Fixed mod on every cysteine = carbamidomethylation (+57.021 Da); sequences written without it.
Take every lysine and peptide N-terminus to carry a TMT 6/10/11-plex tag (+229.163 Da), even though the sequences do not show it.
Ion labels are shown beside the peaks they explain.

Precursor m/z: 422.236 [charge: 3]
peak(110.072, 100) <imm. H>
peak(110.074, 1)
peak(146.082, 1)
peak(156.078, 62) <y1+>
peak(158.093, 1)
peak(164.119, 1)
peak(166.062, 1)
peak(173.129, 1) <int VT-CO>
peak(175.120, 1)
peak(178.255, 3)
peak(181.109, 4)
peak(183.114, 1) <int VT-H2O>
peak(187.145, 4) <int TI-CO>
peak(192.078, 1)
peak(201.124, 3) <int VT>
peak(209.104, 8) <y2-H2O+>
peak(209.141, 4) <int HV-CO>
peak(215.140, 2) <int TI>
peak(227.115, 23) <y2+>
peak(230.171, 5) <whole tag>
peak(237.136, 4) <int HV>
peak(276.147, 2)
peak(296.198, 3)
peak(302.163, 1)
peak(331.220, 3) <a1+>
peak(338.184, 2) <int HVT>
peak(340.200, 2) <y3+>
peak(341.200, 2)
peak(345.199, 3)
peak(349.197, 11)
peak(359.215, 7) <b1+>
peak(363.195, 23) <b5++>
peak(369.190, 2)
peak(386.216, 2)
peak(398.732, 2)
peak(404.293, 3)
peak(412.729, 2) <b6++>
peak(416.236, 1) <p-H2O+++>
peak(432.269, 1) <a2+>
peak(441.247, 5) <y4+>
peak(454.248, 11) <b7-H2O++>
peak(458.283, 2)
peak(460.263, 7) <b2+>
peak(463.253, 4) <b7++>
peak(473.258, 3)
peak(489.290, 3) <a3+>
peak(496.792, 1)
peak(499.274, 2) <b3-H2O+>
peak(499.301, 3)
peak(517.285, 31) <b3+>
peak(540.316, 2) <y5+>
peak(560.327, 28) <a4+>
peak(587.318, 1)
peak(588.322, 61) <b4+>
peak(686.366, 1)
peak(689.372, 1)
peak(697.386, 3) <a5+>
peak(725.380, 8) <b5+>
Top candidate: ETGAHVTIAH
ID confidence: almost certain
Other candidates: none in contention
PTMs: only the fixed ones | Chemical formula: C52[13C]4H90N15[15N]O17 | Calculated mass: 1263.6774 Da | Explained intensity: 88% | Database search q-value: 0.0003 | Measured neutral mass: 1263.686 Da

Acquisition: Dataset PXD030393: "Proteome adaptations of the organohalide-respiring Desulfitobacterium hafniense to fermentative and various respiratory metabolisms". The analysed material came from Desulfitobacterium hafniense DCB-2. Sample conditions: strain: DCB-2; material: cells; extract: OFF-Gel peptide fraction; fraction: 08. Proteins were digested with trypsin. The spectra come from Orbitrap Fusion Lumos, and fragmentation was by HCD.